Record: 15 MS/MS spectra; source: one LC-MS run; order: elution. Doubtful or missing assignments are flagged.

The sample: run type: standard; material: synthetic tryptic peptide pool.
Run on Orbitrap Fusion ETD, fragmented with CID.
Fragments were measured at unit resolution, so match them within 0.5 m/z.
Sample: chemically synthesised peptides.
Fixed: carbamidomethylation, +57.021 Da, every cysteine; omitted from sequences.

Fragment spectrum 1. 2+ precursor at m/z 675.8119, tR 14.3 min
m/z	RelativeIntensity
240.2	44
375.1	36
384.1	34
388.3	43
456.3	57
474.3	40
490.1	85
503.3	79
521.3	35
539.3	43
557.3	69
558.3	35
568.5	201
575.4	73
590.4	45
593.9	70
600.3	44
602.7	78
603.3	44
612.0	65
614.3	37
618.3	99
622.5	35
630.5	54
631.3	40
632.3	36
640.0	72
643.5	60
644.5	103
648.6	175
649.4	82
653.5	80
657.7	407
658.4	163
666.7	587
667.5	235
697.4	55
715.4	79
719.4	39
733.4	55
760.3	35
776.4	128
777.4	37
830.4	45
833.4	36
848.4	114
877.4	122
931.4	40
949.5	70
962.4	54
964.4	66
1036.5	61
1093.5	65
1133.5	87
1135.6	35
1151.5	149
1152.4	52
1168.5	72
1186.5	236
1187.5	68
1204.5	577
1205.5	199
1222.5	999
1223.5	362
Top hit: no peptide assigned

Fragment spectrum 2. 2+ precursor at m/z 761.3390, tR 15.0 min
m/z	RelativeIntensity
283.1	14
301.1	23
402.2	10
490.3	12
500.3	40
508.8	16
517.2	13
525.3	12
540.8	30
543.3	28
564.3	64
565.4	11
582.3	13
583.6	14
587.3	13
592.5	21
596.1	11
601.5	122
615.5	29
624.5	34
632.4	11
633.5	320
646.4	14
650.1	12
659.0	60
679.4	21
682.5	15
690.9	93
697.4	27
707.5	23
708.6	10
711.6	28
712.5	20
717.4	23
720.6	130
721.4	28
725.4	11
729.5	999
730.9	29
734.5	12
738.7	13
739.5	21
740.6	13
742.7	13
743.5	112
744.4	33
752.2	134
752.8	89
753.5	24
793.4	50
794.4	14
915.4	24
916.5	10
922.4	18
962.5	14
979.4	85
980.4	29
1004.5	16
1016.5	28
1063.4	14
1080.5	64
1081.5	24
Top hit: [Acetyl]-VDGQTGENDM[Oxidation]NKR (high)
Calculated monoisotopic mass: 1520.6525 Da
Share of listed intensity explained: 60%
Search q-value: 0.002
Matched peaks: 540.8 is y9++ | 543.3 is b5 | 564.3 is y4 | 565.4 is y4 13C | 633.5 is y11++ | 679.4 is y5 | 690.9 is y12++ | 729.5 is b7 | 752.2 is prec-H2O++ | 793.4 is y6 | 794.4 is y6 13C | 979.4 is y8 | 980.4 is y8 13C | 1080.5 is y9 | 1081.5 is y9 13C

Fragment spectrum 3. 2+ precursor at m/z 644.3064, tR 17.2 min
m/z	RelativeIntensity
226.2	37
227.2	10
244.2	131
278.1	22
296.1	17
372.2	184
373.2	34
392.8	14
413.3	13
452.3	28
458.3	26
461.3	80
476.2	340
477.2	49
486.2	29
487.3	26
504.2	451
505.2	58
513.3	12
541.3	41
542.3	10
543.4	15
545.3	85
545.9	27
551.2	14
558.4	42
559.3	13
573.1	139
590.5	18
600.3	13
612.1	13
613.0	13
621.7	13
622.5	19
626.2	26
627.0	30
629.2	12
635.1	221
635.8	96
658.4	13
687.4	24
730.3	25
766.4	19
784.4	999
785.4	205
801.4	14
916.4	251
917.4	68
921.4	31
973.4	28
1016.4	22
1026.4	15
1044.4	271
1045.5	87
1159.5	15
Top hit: ES[Dehydrated]PAHPEADGAPK (low) / E[Dehydrated]SPAHPEADGAPK (low)
The fragments leave the site open.
Matched peaks (top candidate): 226.2 is y2-H2O | 244.2 is y2 | 278.1 is b3-H2O | 372.2 is y4 | 373.2 is y4 13C | 452.3 is y9-H2O++ | 461.3 is y9++ | 476.2 is a5 | 486.2 is b5-H2O | 504.2 is b5 | 505.2 is b5 13C | 541.3 is y6-NH3 | 542.3 is y6-NH3 13C | 545.3 is y11++ | 558.4 is y6 | 559.3 is y6 13C | 635.1 is prec-H2O++ | 687.4 is y7 | 730.3 is b7 | 784.4 is y8 | 785.4 is y8 13C | 801.4 is b8 | 916.4 is b9 | 917.4 is b9 13C | 921.4 is y9 | 973.4 is b10 | 1016.4 is a11 | 1026.4 is b11-H2O | 1044.4 is b11 | 1045.5 is b11 13C

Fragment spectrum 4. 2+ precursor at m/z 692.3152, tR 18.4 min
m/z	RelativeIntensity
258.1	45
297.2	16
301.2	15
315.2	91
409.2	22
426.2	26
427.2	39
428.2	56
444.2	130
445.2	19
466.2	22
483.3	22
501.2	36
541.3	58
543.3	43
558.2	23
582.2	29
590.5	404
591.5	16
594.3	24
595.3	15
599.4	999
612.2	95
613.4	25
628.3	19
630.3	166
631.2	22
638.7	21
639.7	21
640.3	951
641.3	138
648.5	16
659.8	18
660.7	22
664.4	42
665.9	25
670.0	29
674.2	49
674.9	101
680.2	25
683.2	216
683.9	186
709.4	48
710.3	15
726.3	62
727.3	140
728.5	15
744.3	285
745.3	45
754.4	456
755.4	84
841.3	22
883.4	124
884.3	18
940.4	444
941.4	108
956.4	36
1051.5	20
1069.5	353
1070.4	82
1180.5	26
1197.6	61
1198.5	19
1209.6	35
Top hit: SVQEGENPDD[Dehydrated]GVR (moderate)
Matched peaks: 297.2 is b3-H2O | 315.2 is b3 | 426.2 is b4-H2O | 427.2 is b4-NH3 | 428.2 is y4 | 444.2 is b4 | 445.2 is b4 13C | 483.3 is b5-H2O | 501.2 is b5 | 543.3 is y5 | 590.5 is y11-H2O++ | 599.4 is y11++ | 612.2 is b6-H2O | 613.4 is b6-H2O 13C | 630.3 is b6 | 631.2 is b6 13C | 640.3 is y6 | 641.3 is y6 13C | 683.2 is prec-H2O++ | 726.3 is b7-H2O | 727.3 is b7-NH3 | 728.5 is b7-NH3 13C | 744.3 is b7 | 745.3 is b7 13C | 754.4 is y7 | 755.4 is y7 13C | 841.3 is b8 | 883.4 is y8 | 884.3 is y8 13C | 940.4 is y9 | 941.4 is y9 13C | 956.4 is b9 | 1051.5 is y10-H2O | 1069.5 is y10 | 1070.4 is y10 13C | 1180.5 is y11-NH3 | 1197.6 is y11 | 1198.5 is y11 13C | 1209.6 is b12

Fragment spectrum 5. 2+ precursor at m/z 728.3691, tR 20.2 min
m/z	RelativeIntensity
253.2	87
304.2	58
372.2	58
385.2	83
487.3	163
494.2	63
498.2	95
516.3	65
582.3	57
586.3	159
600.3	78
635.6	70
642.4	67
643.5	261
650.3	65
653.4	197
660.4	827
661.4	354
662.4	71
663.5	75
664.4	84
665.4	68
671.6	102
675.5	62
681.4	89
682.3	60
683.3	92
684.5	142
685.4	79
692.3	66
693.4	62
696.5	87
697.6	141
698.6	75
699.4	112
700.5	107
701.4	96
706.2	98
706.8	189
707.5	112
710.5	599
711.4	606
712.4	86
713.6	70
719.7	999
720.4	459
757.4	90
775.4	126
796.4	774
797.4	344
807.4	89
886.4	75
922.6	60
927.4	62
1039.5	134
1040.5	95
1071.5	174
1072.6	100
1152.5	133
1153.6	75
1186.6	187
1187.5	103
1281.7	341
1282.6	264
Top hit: LRDGQE[Dehydrated]DGSVIER (moderate) / LRDGQED[Dehydrated]GSVIER (very low)
The fragments leave the site open.
Matched peaks (top candidate): 253.2 is b2-NH3 | 304.2 is y2 | 385.2 is b3 | 498.2 is y4-H2O | 516.3 is y4 | 586.3 is y5-NH3 | 642.4 is y6-H2O | 653.4 is a6 | 660.4 is y6 | 661.4 is y6 13C | 664.4 is b6-NH3 | 681.4 is b6 | 719.7 is prec-H2O++ | 757.4 is y7-H2O | 775.4 is y7 | 796.4 is b7 | 797.4 is b7 13C | 886.4 is y8 | 922.6 is b9-H2O | 1039.5 is b10 | 1040.5 is b10 13C | 1071.5 is y10 | 1072.6 is y10 13C | 1152.5 is b11 | 1153.6 is b11 13C | 1186.6 is y11 | 1187.5 is y11 13C | 1281.7 is b12 | 1282.6 is b12 13C

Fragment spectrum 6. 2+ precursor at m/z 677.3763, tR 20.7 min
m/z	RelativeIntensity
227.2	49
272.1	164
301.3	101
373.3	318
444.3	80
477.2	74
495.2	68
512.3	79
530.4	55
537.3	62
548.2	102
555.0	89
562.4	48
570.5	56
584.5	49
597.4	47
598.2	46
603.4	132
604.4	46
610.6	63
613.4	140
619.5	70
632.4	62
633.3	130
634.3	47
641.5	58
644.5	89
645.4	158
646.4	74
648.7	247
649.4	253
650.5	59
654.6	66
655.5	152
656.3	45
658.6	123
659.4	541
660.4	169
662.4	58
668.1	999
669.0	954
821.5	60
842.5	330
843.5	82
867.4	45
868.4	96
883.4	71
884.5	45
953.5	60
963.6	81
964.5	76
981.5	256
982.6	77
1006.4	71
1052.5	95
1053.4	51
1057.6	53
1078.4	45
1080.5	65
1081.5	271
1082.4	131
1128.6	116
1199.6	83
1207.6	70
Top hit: [Delta:H(2)C(2)]-KAASQPTSLAPEK (moderate)
Matched peaks: 373.3 is y3 | 444.3 is y4 | 495.2 is b5-NH3 | 512.3 is b5 | 644.5 is y6 | 668.1 is prec-H2O++ | 842.5 is y8 | 843.5 is y8 13C | 963.6 is b10-H2O | 981.5 is b10 | 982.6 is b10 13C | 1057.6 is y10 | 1128.6 is y11 | 1199.6 is y12 | 1207.6 is b12

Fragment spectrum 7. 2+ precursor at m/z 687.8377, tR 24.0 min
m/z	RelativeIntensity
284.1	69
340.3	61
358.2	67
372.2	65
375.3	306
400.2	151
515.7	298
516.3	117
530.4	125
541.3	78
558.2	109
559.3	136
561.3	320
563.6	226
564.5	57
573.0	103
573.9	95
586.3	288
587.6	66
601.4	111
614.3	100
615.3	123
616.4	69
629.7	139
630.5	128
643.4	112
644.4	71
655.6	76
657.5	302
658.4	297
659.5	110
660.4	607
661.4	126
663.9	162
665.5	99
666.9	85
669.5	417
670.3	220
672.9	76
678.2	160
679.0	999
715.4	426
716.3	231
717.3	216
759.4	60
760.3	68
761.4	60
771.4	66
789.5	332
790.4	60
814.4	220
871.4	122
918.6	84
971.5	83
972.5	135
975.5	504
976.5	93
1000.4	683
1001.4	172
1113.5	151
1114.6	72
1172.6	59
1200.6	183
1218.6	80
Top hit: no confident match

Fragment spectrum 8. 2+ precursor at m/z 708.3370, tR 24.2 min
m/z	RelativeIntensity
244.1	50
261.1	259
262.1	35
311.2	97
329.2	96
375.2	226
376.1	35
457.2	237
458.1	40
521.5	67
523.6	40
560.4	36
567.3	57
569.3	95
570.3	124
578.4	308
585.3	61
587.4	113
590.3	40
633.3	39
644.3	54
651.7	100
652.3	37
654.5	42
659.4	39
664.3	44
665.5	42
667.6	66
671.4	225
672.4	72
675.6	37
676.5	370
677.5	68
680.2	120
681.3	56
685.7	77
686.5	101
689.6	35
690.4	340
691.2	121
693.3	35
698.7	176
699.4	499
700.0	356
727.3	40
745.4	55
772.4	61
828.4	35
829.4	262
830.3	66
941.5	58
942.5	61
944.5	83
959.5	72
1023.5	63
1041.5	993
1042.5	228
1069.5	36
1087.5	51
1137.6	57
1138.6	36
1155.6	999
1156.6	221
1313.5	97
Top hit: LM[Oxidation]NPDGTTLQD[Dehydrated]GR (high)
Calculated monoisotopic mass: 1414.6511 Da
Share of listed intensity explained: 68%
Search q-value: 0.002
Matched peaks: 244.1 is b2-NH3 | 261.1 is b2 | 311.2 is y3-H2O | 329.2 is y3 | 375.2 is b3 | 376.1 is b3 13C | 457.2 is y4 | 458.1 is y4 13C | 521.5 is y10++ | 569.3 is b5-H2O or y11-H2O++ | 570.3 is b5-NH3 or y5 | 578.4 is y11++ | 587.4 is b5 | 644.3 is b6 | 671.4 is y6 | 672.4 is y6 13C | 699.4 is prec-H2O++ | 727.3 is b7-H2O | 745.4 is b7 | 772.4 is y7 | 828.4 is b8-H2O | 829.4 is y8 or b8-NH3 | 941.5 is b9-H2O | 942.5 is b9-NH3 | 944.5 is y9 | 959.5 is b9 | 1023.5 is y10-H2O | 1041.5 is y10 | 1042.5 is y10 13C | 1069.5 is b10-H2O | 1087.5 is b10 | 1137.6 is y11-H2O | 1155.6 is y11 | 1156.6 is y11 13C

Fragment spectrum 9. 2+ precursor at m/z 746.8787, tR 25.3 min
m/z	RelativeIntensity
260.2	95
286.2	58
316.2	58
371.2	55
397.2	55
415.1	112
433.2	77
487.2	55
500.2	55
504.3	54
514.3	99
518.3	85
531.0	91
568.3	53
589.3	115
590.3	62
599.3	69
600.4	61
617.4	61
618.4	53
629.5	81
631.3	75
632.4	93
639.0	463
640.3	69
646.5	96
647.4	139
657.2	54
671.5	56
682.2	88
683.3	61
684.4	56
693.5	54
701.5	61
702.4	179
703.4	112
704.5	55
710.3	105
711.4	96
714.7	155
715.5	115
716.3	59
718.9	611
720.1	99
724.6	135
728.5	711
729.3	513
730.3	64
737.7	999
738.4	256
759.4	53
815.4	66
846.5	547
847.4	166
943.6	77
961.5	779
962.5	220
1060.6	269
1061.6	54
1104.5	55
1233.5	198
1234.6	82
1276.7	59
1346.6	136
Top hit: SESEVN[Deamidated]SLKEEIK (very high)
Calculated monoisotopic mass: 1491.7304 Da
Share of listed intensity explained: 50%
Matched peaks: 260.2 is y2 | 286.2 is b3-H2O | 415.1 is b4-H2O | 433.2 is b4 | 500.2 is y4-H2O | 504.3 is a5 | 514.3 is b5-H2O | 518.3 is y4 | 531.0 is y9++ | 639.0 is y11++ | 646.5 is y5 | 647.4 is b6 | 737.7 is prec-H2O++ | 759.4 is y6 | 846.5 is y7 | 943.6 is y8-H2O | 961.5 is y8 | 962.5 is y8 13C | 1060.6 is y9 | 1061.6 is y9 13C | 1104.5 is b10 | 1233.5 is b11 | 1234.6 is b11 13C | 1276.7 is y11 | 1346.6 is b12

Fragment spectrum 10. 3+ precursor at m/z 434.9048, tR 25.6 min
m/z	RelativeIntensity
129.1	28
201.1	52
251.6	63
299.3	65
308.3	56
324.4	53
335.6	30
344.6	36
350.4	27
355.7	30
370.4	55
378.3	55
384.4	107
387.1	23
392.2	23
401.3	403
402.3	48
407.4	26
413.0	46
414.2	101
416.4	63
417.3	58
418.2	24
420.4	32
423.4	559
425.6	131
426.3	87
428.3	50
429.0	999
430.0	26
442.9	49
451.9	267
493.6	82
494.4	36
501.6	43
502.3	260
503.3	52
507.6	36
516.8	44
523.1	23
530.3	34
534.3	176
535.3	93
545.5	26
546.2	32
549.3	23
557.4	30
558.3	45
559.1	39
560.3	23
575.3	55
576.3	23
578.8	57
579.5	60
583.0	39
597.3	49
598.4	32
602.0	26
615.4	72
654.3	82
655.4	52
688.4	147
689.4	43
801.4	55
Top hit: KSEETLLTPER (moderate)
Matched peaks: 308.3 is y5++ | 401.3 is y3 or b7++ | 429.0 is prec-H2O+++ | 451.9 is b8++ | 502.3 is y4 | 503.3 is y4 13C | 575.3 is b5 | 576.3 is b5 13C | 615.4 is y5 | 688.4 is b6 | 689.4 is b6 13C | 801.4 is b7

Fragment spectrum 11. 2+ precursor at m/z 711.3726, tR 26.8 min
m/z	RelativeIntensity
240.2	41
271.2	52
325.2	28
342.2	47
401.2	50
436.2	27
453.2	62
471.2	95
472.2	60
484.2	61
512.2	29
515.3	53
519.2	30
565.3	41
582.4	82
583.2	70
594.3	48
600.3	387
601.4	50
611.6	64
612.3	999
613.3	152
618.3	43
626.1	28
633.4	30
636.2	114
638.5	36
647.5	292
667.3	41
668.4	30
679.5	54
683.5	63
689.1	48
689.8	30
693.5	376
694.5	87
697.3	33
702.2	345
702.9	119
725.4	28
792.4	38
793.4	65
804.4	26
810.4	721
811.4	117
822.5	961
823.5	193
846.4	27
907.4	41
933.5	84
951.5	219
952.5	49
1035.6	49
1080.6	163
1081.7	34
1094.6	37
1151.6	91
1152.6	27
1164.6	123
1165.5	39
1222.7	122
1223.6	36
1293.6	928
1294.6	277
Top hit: no peptide assigned

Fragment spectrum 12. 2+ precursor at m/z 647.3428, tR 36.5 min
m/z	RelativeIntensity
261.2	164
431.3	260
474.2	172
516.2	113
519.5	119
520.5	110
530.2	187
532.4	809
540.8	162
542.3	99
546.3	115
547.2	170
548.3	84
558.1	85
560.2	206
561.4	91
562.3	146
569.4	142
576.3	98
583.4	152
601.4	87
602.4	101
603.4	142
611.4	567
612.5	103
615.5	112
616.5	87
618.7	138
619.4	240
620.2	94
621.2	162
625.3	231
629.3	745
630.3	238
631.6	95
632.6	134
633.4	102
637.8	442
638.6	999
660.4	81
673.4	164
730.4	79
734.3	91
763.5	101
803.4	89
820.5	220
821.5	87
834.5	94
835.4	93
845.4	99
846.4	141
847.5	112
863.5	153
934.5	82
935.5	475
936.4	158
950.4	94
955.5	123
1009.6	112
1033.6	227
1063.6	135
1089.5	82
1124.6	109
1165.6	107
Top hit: TEKDFLEAVNK (very high)
Calculated monoisotopic mass: 1292.6612 Da
Share of listed intensity explained: 42%
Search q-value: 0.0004
Matched peaks: 261.2 is y2 | 431.3 is y4 | 474.2 is b4 | 532.4 is y9++ | 560.2 is y5 | 561.4 is y5 13C | 638.6 is prec-H2O++ | 673.4 is y6 | 734.3 is b6 | 803.4 is y7-NH3 | 820.5 is y7 | 821.5 is y7 13C | 845.4 is b7-H2O | 846.4 is b7-NH3 | 863.5 is b7 | 934.5 is b8 | 935.5 is y8 | 936.4 is y8 13C | 1033.6 is b9 | 1063.6 is y9

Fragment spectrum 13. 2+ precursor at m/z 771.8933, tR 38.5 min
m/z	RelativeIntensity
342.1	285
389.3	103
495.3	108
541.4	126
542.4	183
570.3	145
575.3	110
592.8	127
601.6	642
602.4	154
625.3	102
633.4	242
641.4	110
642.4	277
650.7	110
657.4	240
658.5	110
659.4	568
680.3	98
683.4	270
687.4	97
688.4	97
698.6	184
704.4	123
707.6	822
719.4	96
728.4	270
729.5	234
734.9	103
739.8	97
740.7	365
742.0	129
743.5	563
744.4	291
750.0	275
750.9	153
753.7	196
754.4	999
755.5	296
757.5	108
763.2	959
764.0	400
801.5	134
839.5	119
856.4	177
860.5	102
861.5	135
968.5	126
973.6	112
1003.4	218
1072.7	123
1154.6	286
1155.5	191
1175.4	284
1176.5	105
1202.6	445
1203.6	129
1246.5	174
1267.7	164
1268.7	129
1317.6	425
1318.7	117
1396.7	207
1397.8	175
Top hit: [Acetyl]-SPDEVLREGELEK (high)
Calculated monoisotopic mass: 1541.7573 Da
Share of listed intensity explained: 36%
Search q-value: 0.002
Matched peaks: 342.1 is b3 | 389.3 is y3 | 542.4 is a5 | 570.3 is b5 | 575.3 is y5 | 601.6 is y10++ | 683.4 is b6 | 704.4 is y6 | 707.6 is y12++ | 763.2 is prec-H2O++ | 839.5 is b7 | 860.5 is y7 | 968.5 is b8 | 973.6 is y8 | 1072.7 is y9 | 1154.6 is b10 | 1155.5 is b10 13C | 1267.7 is b11 | 1268.7 is b11 13C | 1396.7 is b12 | 1397.8 is b12 13C

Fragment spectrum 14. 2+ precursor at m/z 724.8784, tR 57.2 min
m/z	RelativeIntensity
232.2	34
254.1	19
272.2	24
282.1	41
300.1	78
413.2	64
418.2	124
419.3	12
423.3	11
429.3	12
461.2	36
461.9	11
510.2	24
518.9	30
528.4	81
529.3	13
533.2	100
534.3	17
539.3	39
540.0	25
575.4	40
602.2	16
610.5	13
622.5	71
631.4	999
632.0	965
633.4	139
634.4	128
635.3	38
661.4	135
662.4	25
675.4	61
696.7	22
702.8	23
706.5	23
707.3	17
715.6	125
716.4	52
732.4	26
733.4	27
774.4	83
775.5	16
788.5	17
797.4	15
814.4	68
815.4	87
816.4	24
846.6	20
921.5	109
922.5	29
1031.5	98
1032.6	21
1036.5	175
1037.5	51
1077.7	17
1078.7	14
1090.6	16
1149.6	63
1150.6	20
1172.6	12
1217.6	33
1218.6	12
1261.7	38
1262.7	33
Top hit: [Acetyl]-GSLLDFLKDGEGR (moderate)
Matched peaks: 232.2 is y2 | 272.2 is a3 | 282.1 is b3-H2O | 300.1 is b3 | 413.2 is b4 | 418.2 is y4 | 419.3 is y4 13C | 461.2 is y8++ | 510.2 is b5-H2O | 518.9 is y9++ | 528.4 is b5 | 529.3 is b5 13C | 533.2 is y5 | 534.3 is y5 13C | 575.4 is y10++ | 631.4 is y11++ | 661.4 is y6 | 662.4 is y6 13C | 675.4 is b6 | 715.6 is prec-H2O++ | 774.4 is y7 | 775.5 is y7 13C | 788.5 is b7 | 921.5 is y8 | 922.5 is y8 13C | 1031.5 is b9 | 1032.6 is b9 13C | 1036.5 is y9 | 1037.5 is y9 13C | 1149.6 is y10 | 1150.6 is y10 13C | 1217.6 is b11 | 1218.6 is b11 13C

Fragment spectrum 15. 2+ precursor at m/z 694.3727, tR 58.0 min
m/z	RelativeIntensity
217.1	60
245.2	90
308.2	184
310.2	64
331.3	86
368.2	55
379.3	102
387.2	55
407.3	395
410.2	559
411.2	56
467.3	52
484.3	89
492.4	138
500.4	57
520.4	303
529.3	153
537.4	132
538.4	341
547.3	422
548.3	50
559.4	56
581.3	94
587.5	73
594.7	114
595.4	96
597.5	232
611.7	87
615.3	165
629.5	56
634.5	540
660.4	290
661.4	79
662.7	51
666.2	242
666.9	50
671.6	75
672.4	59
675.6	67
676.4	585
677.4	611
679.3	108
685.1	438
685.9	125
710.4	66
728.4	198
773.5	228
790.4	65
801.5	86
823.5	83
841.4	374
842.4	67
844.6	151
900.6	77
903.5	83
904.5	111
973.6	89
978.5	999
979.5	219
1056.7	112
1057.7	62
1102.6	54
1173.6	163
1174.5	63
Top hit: ITAEEALLHPFF (very high)
Calculated monoisotopic mass: 1386.7184 Da
Share of listed intensity explained: 48%
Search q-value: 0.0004
Matched peaks: 410.2 is y3 | 411.2 is y3 13C | 529.3 is y4-H2O | 538.4 is b10++ | 547.3 is y4 | 548.3 is y4 13C | 615.3 is b6 | 660.4 is y5 | 661.4 is y5 13C | 685.1 is prec-H2O++ | 710.4 is b7-H2O | 728.4 is b7 | 773.5 is y6 | 823.5 is b8-H2O | 841.4 is b8 | 842.4 is b8 13C | 844.6 is y7 | 973.6 is y8 | 978.5 is b9 | 979.5 is b9 13C | 1102.6 is y9 | 1173.6 is y10 | 1174.5 is y10 13C